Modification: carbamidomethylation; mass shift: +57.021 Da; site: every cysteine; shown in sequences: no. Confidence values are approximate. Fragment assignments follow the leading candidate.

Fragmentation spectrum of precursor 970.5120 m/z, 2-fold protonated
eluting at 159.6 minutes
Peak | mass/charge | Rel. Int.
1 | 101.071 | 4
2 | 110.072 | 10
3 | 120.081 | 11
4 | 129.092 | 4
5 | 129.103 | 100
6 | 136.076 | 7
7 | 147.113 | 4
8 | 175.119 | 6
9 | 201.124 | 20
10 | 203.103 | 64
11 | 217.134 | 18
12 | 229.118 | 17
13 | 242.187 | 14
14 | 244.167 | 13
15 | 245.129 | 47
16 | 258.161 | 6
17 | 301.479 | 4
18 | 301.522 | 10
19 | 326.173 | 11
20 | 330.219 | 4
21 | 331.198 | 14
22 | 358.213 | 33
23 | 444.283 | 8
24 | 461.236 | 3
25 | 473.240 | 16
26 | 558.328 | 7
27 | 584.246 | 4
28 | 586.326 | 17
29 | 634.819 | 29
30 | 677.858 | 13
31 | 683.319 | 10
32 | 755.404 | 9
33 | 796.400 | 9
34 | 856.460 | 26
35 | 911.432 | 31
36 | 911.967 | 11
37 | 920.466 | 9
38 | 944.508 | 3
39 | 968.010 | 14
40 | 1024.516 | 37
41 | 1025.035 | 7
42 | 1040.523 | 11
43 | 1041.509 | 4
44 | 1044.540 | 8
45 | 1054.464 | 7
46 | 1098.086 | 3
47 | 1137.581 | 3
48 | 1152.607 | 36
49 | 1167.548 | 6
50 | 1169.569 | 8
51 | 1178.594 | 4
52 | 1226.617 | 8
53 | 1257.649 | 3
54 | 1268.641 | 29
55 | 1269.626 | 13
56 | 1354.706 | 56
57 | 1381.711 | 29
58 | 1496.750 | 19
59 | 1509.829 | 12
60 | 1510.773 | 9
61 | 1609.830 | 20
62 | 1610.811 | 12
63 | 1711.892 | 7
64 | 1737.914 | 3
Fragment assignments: 203.103 (y(2)), 1354.706 (y(12)), 245.129 (internal-PF), 358.213 (internal-PFL), 634.819 (b(11)++), 1268.641 (b(11)), 1381.711 (b(12)), 856.460 (y(15)++), 1609.830 (b(14)), 201.124 (a(2)), 1496.750 (b(13)), 217.134 (internal-PF-CO), 229.118 (b(2)), 586.326 (b(5)), 473.240 (b(4)), 242.187 (internal-LK), 331.198 (y(3)), 677.858 (y(12)++), 326.173 (b(3)), 1040.523 (b(9)), 911.967 (y(16)-H2O++), 120.081 (Imm-F), 110.072 (Imm-H), 683.319 (internal-PGHYEV), 1169.569 (b(10)), 444.283 (y(4)), 1711.892 (y(15)), 136.076 (Imm-Y), 558.328 (a(5)), 584.246 (internal-PGHYE), 1737.914 (b(15)), 1257.649 (y(11))
Suggested sequence: VEPFLPGHYEVLDLKPS
Confidence in the match: secure
Other contenders: none
Chemical formula: C92H138N20O26
Intensity explained: 60%
Organism: Gallus gallus
Observed mass: 1939.009 Da
Termini: one end was not made by the enzyme

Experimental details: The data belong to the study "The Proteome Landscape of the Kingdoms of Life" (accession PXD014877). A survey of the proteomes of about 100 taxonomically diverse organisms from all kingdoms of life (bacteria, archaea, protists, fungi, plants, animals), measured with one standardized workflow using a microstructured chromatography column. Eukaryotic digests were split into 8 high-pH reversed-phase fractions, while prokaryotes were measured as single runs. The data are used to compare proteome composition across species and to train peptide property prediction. The sample: organism: Gallus gallus; fraction: high-pH fraction 7. Enzyme: trypsin. MS instrument: Q Exactive | fragmentation: HCD.